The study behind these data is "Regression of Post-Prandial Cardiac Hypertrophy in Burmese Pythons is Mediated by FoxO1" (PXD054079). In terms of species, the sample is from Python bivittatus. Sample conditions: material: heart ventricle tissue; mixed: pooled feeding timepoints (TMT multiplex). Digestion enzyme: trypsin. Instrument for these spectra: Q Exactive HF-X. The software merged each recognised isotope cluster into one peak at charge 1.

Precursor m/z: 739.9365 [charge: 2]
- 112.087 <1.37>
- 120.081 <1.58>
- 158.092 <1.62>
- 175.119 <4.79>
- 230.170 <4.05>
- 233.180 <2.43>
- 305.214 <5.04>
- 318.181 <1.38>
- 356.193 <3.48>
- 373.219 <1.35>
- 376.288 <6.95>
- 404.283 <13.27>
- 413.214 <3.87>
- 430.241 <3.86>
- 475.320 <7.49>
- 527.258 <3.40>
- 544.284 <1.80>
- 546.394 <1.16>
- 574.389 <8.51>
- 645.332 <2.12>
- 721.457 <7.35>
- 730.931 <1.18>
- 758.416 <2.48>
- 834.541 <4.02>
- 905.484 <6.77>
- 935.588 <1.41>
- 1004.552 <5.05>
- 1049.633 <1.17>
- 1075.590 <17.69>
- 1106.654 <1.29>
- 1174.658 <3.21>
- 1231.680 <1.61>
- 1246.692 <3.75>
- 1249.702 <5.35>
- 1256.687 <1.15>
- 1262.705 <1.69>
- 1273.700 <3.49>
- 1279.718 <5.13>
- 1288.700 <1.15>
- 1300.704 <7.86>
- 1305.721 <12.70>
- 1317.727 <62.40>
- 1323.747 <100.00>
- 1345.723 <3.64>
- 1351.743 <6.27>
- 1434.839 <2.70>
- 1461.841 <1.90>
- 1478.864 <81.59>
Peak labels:
* 175.12 = y1+
* 373.22 = y3+
* 430.24 = y4+
* 544.28 = y5+
* 645.33 = y6+
* 758.42 = y7+
* 905.48 = y8+
* 1004.55 = y9+
* 1075.59 = y10+
* 404.28 = b1+
* 475.32 = b2+
* 574.39 = b3+
* 721.46 = b4+
* 834.54 = b5+
* 935.59 = b6+
* 1049.63 = b7+
* 1106.65 = b8+
* 158.09 = y1-NH3+
* 356.19 = y3-NH3+
* 413.21 = y4-NH3+
* 527.26 = y5-NH3+
* 376.29 = a1+
* 546.39 = a3+
* 730.93 = precursor-H2O++
* 1478.86 = precursor+
* 318.18 = internal AVF
* 112.09 = imm R-NH3
* 120.08 = imm F
* 305.21 = cleaved tag
Assignment: [+304.2071]-VAVFLTNGPTR
Certainty: 0.99
Modified residues: a TMTpro tag on the N-terminus; Monoisotopic mass: 1477.8578 Da; Mass error: +0.5 ppm; Matched intensity: 47%; Organism: Python bivittatus